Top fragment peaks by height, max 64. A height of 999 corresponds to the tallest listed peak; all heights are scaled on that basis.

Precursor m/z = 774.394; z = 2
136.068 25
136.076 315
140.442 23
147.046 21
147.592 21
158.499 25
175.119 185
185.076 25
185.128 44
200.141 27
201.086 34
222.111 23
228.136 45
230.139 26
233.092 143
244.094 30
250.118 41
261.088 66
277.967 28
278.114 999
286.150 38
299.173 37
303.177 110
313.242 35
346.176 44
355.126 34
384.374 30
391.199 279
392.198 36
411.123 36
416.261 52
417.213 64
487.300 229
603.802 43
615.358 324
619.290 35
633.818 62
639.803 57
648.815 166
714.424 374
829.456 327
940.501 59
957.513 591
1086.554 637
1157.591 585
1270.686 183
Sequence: YNLAEQDVQALQR
Estimated probability: 0.99
Could also be: none
Modifications: none
Molecular formula: C66H106N20O23
Monoisotopic mass: 1546.7740 Da
Cleavages seen: 11 of 12
Precursor neutral mass: 1546.773 Da
Residues the ladder does not order: Y1-N2
Annotated peaks:
175.119	y(1)
303.177	y(2)
416.261	y(3)
487.300	y(4)
615.358	y(5)
714.424	y(6)
829.456	y(7)
957.513	y(8)
1086.554	y(9)
1157.591	y(10)
1270.686	y(11)
278.114	b(2)
391.199	b(3)
286.150	y(2)-NH3
261.088	b(2)-NH3
250.118	a(2)
185.128	int. LA
200.141	int. NL-CO
201.086	int. AE
228.136	int. NL
244.094	int. QD
299.173	int. NLA
136.076	Imm-Y

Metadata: Sample origin: Homo sapiens. The method of fragmentation was HCD.